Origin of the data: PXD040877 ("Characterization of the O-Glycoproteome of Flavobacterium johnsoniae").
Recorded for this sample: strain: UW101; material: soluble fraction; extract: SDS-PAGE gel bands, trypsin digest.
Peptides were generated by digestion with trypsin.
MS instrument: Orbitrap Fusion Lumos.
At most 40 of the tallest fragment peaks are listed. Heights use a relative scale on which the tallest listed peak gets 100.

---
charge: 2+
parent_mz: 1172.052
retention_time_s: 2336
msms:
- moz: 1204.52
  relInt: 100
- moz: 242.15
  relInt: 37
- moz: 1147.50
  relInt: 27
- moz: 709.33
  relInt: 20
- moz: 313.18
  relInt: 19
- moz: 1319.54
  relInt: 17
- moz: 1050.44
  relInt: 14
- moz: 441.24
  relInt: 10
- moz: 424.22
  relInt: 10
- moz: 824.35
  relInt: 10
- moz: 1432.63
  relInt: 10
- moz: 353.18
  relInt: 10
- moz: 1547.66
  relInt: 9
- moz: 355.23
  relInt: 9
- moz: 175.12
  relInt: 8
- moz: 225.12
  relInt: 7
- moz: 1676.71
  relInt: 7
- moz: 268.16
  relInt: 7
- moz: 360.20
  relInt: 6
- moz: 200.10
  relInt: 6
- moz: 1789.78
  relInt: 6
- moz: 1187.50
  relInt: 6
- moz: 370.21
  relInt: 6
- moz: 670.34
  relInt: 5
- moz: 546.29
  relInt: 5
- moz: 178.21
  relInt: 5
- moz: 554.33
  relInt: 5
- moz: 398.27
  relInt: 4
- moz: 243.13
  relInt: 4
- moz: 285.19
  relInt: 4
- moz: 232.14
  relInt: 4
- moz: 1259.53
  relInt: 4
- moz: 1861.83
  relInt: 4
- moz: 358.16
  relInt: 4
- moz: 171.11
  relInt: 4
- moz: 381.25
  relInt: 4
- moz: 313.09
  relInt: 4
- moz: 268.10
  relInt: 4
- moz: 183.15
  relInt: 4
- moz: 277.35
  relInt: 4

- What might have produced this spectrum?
  IQIGAAIEDLDGPPEDM[Dioxidation]SVQGR
Conf.: 0.90

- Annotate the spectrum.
  m/z 1204.52: y11
m/z 242.15: b2
m/z 1147.50: y10
m/z 709.33: y6
m/z 313.18: internal-IGAA
m/z 1319.54: y12
m/z 1050.44: y9
m/z 824.35: y7
m/z 1432.63: y13
m/z 1547.66: y14
m/z 355.23: b3
m/z 175.12: y1
m/z 225.12: b2-NH3
m/z 1676.71: y15
m/z 360.20: y3
m/z 200.10: internal-GAA
m/z 1789.78: y16
m/z 1187.50: y11-NH3
m/z 370.21: internal-QIGA
m/z 546.29: y5
m/z 554.33: b6
m/z 243.13: internal-IE
m/z 232.14: y2
m/z 358.16: internal-IED
m/z 171.11: internal-IG